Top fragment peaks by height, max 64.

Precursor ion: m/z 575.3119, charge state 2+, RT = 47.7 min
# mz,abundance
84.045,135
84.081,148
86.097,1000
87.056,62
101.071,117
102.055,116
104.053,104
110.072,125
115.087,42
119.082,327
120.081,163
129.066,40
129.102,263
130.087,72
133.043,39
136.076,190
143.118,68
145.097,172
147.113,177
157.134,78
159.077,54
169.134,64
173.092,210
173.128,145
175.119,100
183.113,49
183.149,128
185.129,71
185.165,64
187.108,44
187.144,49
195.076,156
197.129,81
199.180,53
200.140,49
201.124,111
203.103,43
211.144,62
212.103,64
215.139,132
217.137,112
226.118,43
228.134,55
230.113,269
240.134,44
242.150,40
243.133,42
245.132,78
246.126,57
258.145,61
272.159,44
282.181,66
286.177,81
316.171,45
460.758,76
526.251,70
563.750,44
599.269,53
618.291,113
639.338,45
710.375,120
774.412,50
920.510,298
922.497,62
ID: TQPIALYTDK
Reliability: 0.99
PTMs: none; Elemental formula: C52H84N12O17; Precursor mass error: +1.3 ppm; Matched intensity: 44%; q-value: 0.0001; Protein match: Protein tyrosine phosphatase (GL50803_0025035, A8B908); Position in protein: 105-114; Organism: Giardia intestinalis; Measured neutral mass: 1148.609 Da
Peak labels:
147.113: y1 +K
526.251: y4 +YTD
639.338: y5 +L
710.375: y6 +A
920.510: y8 +PI
460.758: y8 2+
230.113: b2 +TQ
129.102: y1-H2O
130.087: y1-NH3
212.103: b2-H2O
282.181: internal PIA
84.045: imm Q-NH3
84.081: imm K-NH3
86.097: imm L/I
101.071: imm Q
136.076: imm Y

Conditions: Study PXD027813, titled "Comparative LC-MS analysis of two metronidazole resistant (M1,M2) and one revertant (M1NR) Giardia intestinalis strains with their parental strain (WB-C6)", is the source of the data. Material from Giardia lamblia ATCC 50803 was analysed. Conditions of this sample: material: trophozoite cells; medium: TYI-S-33; strain: WB-C6; genotype: parental, metronidazole sensitive. The protein sample was treated with trypsin for digestion. The instrument in this experiment was Q Exactive Plus; ions were fragmented by HCD.